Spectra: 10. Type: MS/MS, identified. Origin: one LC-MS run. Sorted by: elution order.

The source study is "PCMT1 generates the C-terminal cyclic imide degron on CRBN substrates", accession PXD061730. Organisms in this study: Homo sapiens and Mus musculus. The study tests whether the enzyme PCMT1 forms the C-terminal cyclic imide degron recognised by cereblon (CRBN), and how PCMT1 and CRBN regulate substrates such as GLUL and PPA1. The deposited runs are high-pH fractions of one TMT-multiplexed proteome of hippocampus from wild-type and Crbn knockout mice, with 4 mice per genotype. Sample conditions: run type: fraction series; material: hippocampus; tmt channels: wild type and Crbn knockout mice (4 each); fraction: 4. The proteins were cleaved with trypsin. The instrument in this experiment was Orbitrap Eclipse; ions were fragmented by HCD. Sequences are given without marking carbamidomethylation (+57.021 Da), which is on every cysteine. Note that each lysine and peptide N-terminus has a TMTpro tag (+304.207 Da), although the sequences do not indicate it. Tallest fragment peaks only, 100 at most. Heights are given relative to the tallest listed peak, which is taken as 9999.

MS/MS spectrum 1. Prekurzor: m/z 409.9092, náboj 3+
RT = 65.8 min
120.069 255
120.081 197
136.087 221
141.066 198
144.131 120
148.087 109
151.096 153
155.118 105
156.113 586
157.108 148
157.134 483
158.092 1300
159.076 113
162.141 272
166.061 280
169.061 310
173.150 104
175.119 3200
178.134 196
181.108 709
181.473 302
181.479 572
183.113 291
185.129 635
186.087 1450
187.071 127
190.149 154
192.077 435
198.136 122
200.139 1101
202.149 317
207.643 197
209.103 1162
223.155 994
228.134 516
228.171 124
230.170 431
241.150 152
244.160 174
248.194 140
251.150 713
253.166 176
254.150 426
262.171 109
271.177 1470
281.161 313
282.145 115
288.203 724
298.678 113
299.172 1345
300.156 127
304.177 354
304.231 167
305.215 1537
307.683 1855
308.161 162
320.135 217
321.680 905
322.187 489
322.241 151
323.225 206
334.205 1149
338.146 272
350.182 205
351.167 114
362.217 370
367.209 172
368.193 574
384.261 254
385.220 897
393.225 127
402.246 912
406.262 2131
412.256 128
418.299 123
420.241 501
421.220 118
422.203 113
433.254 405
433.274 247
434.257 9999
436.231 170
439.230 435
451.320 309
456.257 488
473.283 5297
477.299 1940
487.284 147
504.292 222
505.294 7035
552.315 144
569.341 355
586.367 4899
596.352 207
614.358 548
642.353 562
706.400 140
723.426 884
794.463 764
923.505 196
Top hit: EAHLANLR, probability 99%
Mass error: +0.1 ppm
Interpreted peaks: 157.108 (y1-H2O), 157.134 (internal-LA-CO), 158.092 (y1-NH3), 175.119 (y1), 181.108 (internal-AH-CO), 185.129 (internal-LA), 186.087 (internal-AN), 200.139 (internal-NL-CO), 209.103 (internal-AH), 223.155 (internal-HL-CO), 228.134 (internal-NL), 251.150 (internal-HL), 271.177 (y2-NH3), 288.203 (y2), 299.172 (internal-LAN), 305.215 (tag ion), 321.680 (b3++), 322.187 (internal-AHL), 362.217 (y6++), 385.220 (y3-NH3), 393.225 (internal-AHLA), 402.246 (y3), 406.262 (a1), 412.256 (internal-LANL), 434.257 (b1), 436.231 (internal-HLAN), 456.257 (y4-NH3), 473.283 (y4), 477.299 (a2), 487.284 (b2-H2O), 505.294 (b2), 569.341 (y5-NH3), 586.367 (y5), 614.358 (a3), 642.353 (b3), 706.400 (y6-NH3), 723.426 (y6), 794.463 (y7)

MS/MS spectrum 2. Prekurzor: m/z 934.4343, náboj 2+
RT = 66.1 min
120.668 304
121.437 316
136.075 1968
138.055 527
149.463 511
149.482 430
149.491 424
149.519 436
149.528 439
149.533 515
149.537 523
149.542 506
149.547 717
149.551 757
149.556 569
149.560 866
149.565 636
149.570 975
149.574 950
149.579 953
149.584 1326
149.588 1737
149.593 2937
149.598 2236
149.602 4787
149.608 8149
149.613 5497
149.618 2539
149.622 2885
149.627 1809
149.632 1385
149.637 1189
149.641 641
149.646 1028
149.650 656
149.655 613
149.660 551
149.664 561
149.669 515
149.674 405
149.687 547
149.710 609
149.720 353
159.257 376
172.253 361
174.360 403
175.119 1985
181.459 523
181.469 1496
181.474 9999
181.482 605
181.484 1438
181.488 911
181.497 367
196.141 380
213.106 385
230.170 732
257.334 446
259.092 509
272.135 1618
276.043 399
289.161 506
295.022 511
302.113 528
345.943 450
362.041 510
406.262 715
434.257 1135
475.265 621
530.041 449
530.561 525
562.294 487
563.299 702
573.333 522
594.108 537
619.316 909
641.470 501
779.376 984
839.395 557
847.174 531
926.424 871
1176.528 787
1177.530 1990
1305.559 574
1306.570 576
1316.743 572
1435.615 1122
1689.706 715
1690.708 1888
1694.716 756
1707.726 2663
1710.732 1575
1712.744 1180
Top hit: EEESYSGYGSSVNR, probability 90%
Mass error: -0.9 ppm
Interpreted peaks: 136.075 (immonium Y), 175.119 (y1), 272.135 (y2-NH3), 289.161 (y2), 406.262 (a1), 434.257 (b1), 475.265 (y4), 562.294 (y5), 563.299 (b2), 619.316 (y6), 779.376 (b4), 839.395 (y8), 926.424 (y9), 1176.528 (y11), 1305.559 (y12), 1306.570 (b9)

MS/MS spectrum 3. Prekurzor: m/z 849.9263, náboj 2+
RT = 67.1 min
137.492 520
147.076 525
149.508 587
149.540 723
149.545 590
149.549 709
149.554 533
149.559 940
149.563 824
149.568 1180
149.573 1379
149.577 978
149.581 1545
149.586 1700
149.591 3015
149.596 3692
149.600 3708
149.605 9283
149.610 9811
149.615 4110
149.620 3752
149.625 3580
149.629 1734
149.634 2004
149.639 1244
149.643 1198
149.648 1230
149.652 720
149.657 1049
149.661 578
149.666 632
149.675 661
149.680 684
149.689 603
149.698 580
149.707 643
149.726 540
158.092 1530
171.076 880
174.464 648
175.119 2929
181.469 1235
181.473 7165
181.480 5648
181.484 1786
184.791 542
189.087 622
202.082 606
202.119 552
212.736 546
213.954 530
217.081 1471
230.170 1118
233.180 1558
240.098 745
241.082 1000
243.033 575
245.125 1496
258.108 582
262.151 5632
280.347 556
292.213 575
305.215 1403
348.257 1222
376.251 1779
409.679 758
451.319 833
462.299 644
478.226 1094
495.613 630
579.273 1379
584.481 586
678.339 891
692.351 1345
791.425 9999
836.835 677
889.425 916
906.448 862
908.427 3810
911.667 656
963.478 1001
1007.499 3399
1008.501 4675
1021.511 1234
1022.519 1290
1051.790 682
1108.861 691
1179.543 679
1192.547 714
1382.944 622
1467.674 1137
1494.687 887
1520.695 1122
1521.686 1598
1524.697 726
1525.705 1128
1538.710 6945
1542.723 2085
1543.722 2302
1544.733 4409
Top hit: ANSDTDLVTSESR, probability 99%
Mass error: -0.7 ppm
Interpreted peaks: 158.092 (y1-NH3), 175.119 (y1), 245.125 (y2-NH3), 262.151 (y2), 305.215 (tag ion), 348.257 (a1), 376.251 (b1), 462.299 (a2), 478.226 (y4), 579.273 (y5), 678.339 (y6), 692.351 (b4), 791.425 (y7), 889.425 (y8-NH3), 906.448 (y8), 908.427 (b6), 1007.499 (y9), 1021.511 (b7), 1022.519 (b7 isotope)

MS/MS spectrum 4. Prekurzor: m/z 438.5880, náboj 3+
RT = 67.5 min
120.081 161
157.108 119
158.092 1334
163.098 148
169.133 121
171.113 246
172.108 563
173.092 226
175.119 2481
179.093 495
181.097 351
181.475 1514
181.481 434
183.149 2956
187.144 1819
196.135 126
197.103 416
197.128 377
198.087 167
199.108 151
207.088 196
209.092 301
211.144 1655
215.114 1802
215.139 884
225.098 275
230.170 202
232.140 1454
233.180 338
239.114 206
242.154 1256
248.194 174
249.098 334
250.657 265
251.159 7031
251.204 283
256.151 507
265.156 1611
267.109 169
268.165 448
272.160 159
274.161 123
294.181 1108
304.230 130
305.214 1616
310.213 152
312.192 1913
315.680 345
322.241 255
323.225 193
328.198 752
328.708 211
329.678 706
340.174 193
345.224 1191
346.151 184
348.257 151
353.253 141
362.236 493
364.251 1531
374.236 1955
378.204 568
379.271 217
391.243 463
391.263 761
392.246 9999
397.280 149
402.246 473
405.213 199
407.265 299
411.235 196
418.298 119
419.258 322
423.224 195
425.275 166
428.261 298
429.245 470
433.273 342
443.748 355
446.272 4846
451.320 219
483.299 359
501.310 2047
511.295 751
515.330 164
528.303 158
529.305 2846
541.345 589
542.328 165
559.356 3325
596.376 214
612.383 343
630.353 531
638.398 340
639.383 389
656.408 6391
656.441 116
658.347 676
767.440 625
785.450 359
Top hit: SHEPLTLGR, probability 99%
Mass error: -0.2 ppm; Protein: Basement membrane-specific heparan sulfate proteoglycan core protein (Hspg2, E9PZ16)
Interpreted peaks: 157.108 (y1-H2O), 158.092 (y1-NH3), 171.113 (internal-LG), 175.119 (y1), 183.149 (internal-PL-CO), 187.144 (internal-LT-CO), 197.128 (internal-LT-H2O), 211.144 (internal-PL), 215.114 (y2-NH3), 215.139 (internal-LT), 232.140 (y2), 239.114 (internal-HE-CO), 249.098 (internal-HE-H2O), 256.151 (b2-H2O++), 265.156 (b2++), 267.109 (internal-HE), 272.160 (internal-TLG), 294.181 (internal-PLT-H2O), 305.214 (tag ion), 312.192 (internal-PLT), 328.198 (y3-NH3), 328.708 (y6++), 329.678 (b3++), 345.224 (y3), 364.251 (a1), 378.204 (b4++), 392.246 (b1), 425.275 (internal-PLTL), 428.261 (y4-H2O), 429.245 (y4-NH3), 446.272 (y4), 501.310 (a2), 511.295 (b2-H2O), 529.305 (b2), 541.345 (y5-H2O), 542.328 (y5-NH3), 559.356 (y5), 630.353 (a3), 638.398 (y6-H2O), 639.383 (y6-NH3), 656.408 (y6), 658.347 (b3), 767.440 (y7-H2O), 785.450 (y7)

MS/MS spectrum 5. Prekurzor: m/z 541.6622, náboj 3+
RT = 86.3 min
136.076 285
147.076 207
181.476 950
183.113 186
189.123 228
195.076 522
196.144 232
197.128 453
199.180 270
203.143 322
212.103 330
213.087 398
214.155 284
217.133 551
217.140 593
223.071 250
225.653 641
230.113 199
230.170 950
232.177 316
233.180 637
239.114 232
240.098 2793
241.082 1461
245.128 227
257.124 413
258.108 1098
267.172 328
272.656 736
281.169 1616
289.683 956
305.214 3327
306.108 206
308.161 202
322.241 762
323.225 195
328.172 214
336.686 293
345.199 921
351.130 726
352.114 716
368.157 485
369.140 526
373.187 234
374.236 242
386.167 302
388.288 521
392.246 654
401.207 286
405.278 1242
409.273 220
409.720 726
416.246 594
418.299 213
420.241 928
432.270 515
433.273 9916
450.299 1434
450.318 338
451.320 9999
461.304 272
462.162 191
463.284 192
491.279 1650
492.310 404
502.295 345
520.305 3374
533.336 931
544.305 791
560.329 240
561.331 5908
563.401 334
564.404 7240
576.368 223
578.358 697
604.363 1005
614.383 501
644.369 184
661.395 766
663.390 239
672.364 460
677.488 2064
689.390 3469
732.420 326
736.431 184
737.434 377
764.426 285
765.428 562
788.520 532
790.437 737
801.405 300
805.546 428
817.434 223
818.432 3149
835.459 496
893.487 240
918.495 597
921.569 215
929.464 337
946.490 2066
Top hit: QQQEQLLK, probability 99%
Mass error: -0.0 ppm
Interpreted peaks: 230.113 (internal-QE-CO), 240.098 (internal-QE-H2O), 257.124 (internal-QQ), 258.108 (internal-QE), 305.214 (tag ion), 368.157 (internal-QQE-H2O), 386.167 (internal-QQE), 405.278 (a1), 433.273 (b1), 451.320 (y1), 533.336 (a2), 544.305 (b2-NH3), 561.331 (b2), 564.404 (y2), 661.395 (a3), 672.364 (b3-NH3), 677.488 (y3), 689.390 (b3), 788.520 (y4-NH3), 790.437 (a4), 801.405 (b4-NH3), 805.546 (y4), 818.432 (b4), 918.495 (a5), 929.464 (b5-NH3), 946.490 (b5)

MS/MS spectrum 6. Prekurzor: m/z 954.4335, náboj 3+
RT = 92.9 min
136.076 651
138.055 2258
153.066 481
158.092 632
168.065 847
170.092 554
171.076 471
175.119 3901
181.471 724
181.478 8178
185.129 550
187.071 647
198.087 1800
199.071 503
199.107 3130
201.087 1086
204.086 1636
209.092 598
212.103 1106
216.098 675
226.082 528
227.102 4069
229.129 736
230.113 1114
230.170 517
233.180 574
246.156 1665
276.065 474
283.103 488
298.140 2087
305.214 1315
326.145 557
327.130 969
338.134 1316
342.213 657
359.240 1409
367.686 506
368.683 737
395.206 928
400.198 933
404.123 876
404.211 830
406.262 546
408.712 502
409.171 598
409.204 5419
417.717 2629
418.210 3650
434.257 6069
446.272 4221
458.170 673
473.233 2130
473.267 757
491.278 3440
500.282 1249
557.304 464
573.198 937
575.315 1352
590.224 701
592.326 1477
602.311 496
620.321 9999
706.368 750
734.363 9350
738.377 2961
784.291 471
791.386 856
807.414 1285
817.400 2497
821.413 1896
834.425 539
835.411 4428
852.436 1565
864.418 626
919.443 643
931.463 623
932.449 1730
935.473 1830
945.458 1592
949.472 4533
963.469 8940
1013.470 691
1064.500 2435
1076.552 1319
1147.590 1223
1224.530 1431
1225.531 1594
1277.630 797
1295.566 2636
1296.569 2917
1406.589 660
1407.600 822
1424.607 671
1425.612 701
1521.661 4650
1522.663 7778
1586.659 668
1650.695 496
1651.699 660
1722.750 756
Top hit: EGENTQIAEPEACDQM[+15.9949]YESLAR, probability 99%
Mass error: -1.0 ppm; Protein: Ubiquinol-cytochrome c reductase complex assembly factor 2 (Uqcc2, Q9CQY6)
Interpreted peaks: 136.076 (immonium Y), 158.092 (y1-NH3), 175.119 (y1), 229.129 (y2-NH3), 246.156 (y2), 298.140 (internal-AEP), 305.214 (tag ion), 342.213 (y3-NH3), 359.240 (y3), 404.123 (internal-CDQ), 406.262 (a1), 434.257 (b1), 446.272 (y4), 458.170 (internal-PEAC), 473.267 (b2-H2O), 491.278 (b2), 557.304 (y5-H2O), 573.198 (internal-PEACD), 575.315 (y5), 592.326 (a3), 602.311 (b3-H2O), 620.321 (b3), 706.368 (a4), 734.363 (b4), 738.377 (y6), 807.414 (a5), 817.400 (b5-H2O), 821.413 (y7-CH4SO), 835.411 (b5), 935.473 (a6), 945.458 (b6-H2O), 949.472 (y8-CH4SO), 963.469 (b6), 1013.470 (y8), 1064.500 (y9-CH4SO), 1076.552 (b7), 1147.590 (b8), 1224.530 (y10-CH4SO), 1225.531 (y10-CH4SO isotope), 1295.566 (y11-CH4SO), 1296.569 (y11-CH4SO isotope), 1424.607 (y12-CH4SO), 1425.612 (y12-CH4SO isotope), 1521.661 (y13-CH4SO), 1522.663 (y13-CH4SO isotope), 1650.695 (y14-CH4SO), 1651.699 (y14-CH4SO isotope)

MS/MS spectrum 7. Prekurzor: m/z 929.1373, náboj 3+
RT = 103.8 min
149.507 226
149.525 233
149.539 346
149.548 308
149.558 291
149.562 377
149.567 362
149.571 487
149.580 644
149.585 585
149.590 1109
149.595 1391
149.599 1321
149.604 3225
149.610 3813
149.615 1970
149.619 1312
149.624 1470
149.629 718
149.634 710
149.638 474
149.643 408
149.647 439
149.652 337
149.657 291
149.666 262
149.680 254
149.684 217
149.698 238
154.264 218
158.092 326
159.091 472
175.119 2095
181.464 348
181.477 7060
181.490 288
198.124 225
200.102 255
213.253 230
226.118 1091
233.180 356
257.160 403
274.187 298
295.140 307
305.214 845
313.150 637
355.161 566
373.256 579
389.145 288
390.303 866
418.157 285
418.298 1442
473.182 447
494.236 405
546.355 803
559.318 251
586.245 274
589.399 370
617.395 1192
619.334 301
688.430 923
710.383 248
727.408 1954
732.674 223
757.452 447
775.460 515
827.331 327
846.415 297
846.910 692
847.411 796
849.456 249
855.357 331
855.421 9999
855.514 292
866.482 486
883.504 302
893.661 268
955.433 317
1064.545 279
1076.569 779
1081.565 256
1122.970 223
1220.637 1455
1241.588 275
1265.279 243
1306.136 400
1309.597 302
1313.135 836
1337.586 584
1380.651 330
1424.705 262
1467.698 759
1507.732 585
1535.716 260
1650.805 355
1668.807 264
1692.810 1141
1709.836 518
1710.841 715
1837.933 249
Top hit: LQAASWDPQSCPQERPAGEVVR, probability 99%
Mass error: -1.3 ppm; Protein: Membrane protein MLC1 (Mlc1, Q8VHK5)
Interpreted peaks: 158.092 (y1-NH3), 159.091 (immonium W), 175.119 (y1), 226.118 (internal-PAG), 257.160 (y2-NH3), 274.187 (y2), 295.140 (internal-PQS-H2O), 305.214 (tag ion), 313.150 (internal-PQS), 355.161 (internal-PQE), 373.256 (y3), 389.145 (internal-SWD), 390.303 (a1), 418.298 (b1), 473.182 (internal-PQSC), 546.355 (b2), 559.318 (y5), 589.399 (a3), 617.395 (b3), 619.334 (y11++), 688.430 (b4), 710.383 (y7-NH3), 727.408 (y7), 757.452 (b5-H2O), 775.460 (b5), 846.415 (y15-H2O++), 846.910 (y15-NH3++), 847.411 (y15-NH3++ isotope), 855.421 (y15++), 866.482 (y8-NH3), 883.504 (y8), 1076.569 (b7), 1220.637 (y11-NH3), 1306.136 (b21++), 1467.698 (y13-NH3), 1692.810 (y15-NH3), 1709.836 (y15), 1710.841 (y15 isotope)

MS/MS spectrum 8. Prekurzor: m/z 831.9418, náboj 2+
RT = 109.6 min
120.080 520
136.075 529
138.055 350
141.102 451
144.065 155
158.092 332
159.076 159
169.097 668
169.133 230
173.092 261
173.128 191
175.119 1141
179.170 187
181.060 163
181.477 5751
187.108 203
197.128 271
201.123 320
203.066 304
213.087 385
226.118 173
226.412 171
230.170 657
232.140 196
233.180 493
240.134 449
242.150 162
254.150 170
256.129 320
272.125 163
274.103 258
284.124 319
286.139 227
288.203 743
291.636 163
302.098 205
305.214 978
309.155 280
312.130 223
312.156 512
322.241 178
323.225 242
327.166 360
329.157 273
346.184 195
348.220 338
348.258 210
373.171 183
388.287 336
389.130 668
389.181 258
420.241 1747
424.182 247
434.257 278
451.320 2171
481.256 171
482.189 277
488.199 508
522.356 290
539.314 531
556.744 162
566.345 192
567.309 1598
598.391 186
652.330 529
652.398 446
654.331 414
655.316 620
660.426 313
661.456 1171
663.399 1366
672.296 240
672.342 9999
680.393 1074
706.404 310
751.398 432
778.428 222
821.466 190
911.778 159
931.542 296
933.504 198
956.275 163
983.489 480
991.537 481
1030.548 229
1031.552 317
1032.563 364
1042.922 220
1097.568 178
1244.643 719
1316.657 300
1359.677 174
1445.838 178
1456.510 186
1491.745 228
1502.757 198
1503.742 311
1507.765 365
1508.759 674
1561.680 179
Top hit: DFLPVDPAASNGR, probability 99%
Mass error: -0.4 ppm; Protein: Receptor-type tyrosine-protein phosphatase F (Ptprf, A2A8L5)
Interpreted peaks: 120.080 (immonium F), 158.092 (y1-NH3), 175.119 (y1), 232.140 (y2), 240.134 (internal-PAA), 284.124 (internal-DPA), 305.214 (tag ion), 312.156 (internal-PVD), 327.166 (internal-PAAS), 329.157 (y3-NH3), 346.184 (y3), 420.241 (b1), 539.314 (a2), 567.309 (b2), 652.398 (a3), 654.331 (y7-H2O), 655.316 (y7-NH3), 672.342 (y7), 680.393 (b3), 983.489 (y10), 991.537 (b6)

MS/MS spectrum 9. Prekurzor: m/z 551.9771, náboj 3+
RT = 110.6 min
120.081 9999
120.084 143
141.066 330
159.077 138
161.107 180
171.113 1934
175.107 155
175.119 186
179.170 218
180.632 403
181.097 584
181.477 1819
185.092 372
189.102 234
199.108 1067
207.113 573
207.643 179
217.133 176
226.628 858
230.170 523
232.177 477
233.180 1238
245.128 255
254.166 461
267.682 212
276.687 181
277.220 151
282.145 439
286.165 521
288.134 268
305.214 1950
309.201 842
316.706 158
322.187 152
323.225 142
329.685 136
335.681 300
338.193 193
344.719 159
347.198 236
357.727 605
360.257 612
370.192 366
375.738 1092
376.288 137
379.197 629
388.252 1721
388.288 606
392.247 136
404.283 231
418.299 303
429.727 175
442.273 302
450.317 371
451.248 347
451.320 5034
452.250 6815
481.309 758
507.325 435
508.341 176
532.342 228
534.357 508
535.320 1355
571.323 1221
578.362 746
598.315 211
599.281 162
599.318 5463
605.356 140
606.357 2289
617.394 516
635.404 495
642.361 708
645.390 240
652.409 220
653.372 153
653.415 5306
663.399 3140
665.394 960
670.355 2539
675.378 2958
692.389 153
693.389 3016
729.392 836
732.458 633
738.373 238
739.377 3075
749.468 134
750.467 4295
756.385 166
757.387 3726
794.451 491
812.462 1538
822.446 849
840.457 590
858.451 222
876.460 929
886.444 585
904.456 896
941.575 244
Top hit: M[+15.9949]FASFPTTK, probability 99%
Mass error: +0.1 ppm
Interpreted peaks: 120.081 (immonium F), 141.066 (internal-AS-H2O), 159.077 (internal-AS), 171.113 (internal-PT-CO), 181.097 (internal-PT-H2O), 199.108 (internal-PT), 217.133 (internal-FP-CO), 245.128 (internal-FP), 267.682 (y2-H2O++), 276.687 (y2++), 305.214 (tag ion), 375.738 (y4++), 451.320 (y1), 452.250 (b1), 534.357 (y2-H2O), 535.320 (b2-CH4SO), 571.323 (a2), 599.318 (b2), 606.357 (b3-CH4SO), 635.404 (y3-H2O), 642.361 (a3), 653.415 (y3), 670.355 (b3), 693.389 (b4-CH4SO), 729.392 (a4), 732.458 (y4-H2O), 739.377 (b4-H2O), 750.467 (y4), 757.387 (b4), 840.457 (b5-CH4SO), 876.460 (a5), 886.444 (b5-H2O), 904.456 (b5)

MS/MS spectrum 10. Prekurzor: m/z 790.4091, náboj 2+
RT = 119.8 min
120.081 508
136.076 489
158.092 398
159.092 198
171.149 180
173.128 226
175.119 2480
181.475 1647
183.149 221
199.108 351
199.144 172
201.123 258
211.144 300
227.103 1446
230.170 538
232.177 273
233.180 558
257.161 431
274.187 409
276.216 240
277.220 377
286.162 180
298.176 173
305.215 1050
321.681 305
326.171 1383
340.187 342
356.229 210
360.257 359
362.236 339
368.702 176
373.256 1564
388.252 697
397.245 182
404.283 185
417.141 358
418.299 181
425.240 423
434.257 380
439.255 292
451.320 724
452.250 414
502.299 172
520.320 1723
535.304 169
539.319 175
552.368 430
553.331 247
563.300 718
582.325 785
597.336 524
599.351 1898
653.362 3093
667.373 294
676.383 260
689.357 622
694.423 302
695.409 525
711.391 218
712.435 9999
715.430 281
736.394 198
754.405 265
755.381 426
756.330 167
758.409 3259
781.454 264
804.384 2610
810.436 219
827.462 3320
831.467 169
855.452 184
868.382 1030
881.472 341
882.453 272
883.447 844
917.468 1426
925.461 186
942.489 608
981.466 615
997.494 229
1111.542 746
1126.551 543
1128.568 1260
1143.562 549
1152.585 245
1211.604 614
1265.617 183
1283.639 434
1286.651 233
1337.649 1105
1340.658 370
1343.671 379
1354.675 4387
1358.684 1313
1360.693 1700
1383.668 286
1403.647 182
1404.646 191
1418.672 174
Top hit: M[+15.9949]WDDLPEVVR, probability 99%
Mass error: -0.0 ppm; Protein: D-beta-hydroxybutyrate dehydrogenase, mitochondrial (Bdh1, Q80XN0)
Interpreted peaks: 158.092 (y1-NH3), 159.092 (immonium W), 175.119 (y1), 257.161 (y2-NH3), 274.187 (y2), 305.215 (tag ion), 326.171 (internal-DLP), 340.187 (internal-LPE), 356.229 (y3-NH3), 373.256 (y3), 417.141 (internal-WDD), 425.240 (internal-PEVV), 439.255 (internal-LPEV), 452.250 (b1), 502.299 (y4), 582.325 (y5-NH3), 599.351 (y5), 689.357 (b3-CH4SO), 694.423 (y6-H2O), 695.409 (y6-NH3), 712.435 (y6), 758.409 (precursor-CH4SO++), 804.384 (b4-CH4SO), 810.436 (y7-NH3), 827.462 (y7), 868.382 (b4), 917.468 (b5-CH4SO), 925.461 (y8-NH3), 942.489 (y8), 981.466 (b5), 1111.542 (y9-NH3), 1128.568 (y9), 1143.562 (b7-CH4SO)